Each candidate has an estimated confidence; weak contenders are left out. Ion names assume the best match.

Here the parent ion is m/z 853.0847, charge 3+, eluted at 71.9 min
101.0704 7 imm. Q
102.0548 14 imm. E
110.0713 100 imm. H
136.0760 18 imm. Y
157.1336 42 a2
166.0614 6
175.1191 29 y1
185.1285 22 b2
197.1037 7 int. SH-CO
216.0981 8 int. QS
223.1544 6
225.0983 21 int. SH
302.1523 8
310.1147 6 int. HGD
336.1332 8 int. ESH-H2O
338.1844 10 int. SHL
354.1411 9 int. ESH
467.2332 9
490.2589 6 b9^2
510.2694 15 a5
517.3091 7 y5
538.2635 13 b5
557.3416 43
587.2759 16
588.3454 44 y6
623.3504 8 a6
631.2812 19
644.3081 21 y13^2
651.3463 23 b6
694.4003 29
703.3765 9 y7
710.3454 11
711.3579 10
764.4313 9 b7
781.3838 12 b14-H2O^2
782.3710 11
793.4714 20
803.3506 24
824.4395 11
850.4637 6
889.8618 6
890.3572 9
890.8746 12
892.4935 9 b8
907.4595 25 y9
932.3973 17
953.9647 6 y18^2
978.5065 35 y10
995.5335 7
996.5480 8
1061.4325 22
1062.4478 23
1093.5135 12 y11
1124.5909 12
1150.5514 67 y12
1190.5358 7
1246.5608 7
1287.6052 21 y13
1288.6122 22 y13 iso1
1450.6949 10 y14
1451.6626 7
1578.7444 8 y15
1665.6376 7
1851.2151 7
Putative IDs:
  ALESHLLQSQYHGDAGFDAAVTAR (99%)
Mods: none; Molecular formula: C111H169N33O37; Theoretical neutral mass: 2556.2357 Da; Cleavages seen: 16 of 23; Neutral mass: 2556.232 Da; Order not shown by the fragments: A1-L2, E3-H5, G16-F17, A20-A23

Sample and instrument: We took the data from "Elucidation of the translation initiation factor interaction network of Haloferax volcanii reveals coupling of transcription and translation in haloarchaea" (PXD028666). The sample originates from Haloferax volcanii. The protease used was trypsin. Instrument: LTQ Orbitrap Velos, HCD.